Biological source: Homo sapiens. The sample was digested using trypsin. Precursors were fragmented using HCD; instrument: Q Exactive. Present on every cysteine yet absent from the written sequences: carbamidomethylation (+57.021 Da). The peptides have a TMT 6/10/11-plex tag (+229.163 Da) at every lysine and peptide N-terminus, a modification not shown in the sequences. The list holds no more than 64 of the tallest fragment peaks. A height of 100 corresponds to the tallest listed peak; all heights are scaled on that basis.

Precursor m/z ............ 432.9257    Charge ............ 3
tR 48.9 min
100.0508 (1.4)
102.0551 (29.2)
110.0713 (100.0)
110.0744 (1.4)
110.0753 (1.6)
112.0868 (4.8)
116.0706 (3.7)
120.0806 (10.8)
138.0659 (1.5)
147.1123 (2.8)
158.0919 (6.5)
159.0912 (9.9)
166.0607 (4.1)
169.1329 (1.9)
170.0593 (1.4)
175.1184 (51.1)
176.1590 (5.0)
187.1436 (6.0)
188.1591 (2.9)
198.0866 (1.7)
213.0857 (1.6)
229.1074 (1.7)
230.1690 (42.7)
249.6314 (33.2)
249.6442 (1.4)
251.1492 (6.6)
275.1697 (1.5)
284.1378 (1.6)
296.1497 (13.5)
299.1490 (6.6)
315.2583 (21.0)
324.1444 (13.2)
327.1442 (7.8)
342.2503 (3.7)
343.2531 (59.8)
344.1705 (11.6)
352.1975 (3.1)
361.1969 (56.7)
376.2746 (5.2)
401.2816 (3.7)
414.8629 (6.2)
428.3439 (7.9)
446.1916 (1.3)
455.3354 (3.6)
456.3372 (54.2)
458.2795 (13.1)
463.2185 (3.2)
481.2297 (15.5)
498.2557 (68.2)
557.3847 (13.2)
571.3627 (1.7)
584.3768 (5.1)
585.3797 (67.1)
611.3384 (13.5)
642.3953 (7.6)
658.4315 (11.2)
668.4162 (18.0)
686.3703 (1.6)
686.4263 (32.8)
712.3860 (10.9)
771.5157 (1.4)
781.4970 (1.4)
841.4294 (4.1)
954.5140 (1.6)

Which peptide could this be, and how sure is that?
LLETIHWR, confident, 99%

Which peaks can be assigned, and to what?
110.0713 = imm. H; 498.2557 = y3; 585.3797 = b3; 343.2531 = b1; 361.1969 = y2; 456.3372 = b2; 175.1184 = y1; 230.1690 = tag ion; 249.6314 = y3++; 686.4263 = b4; 102.0551 = imm. E; 315.2583 = a1; 668.4162 = b4-H2O; 481.2297 = y3-NH3; 611.3384 = y4; 296.1497 = internal-HW-CO; 324.1444 = internal-HW; 557.3847 = a3; 344.1705 = y2-NH3; 658.4315 = a4; 712.3860 = y5; 159.0912 = imm. W; 428.3439 = a2; 251.1492 = internal-IH; 158.0919 = y1-NH3; 112.0868 = imm. R-NH3; 841.4294 = y6; 352.1975 = internal-TIH; 954.5140 = y7; 781.4970 = b5-H2O

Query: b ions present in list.
b1, b2, b3 and b4.

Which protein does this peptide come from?
Zinc finger MYM-type protein 3 (ZMYM3, Q14202), residues 729 to 736.

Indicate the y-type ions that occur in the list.
y1, y2, y3, y4, y5, y6 and y7.

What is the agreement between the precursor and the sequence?
The expected m/z is 432.9257, making the error 0.0 ppm.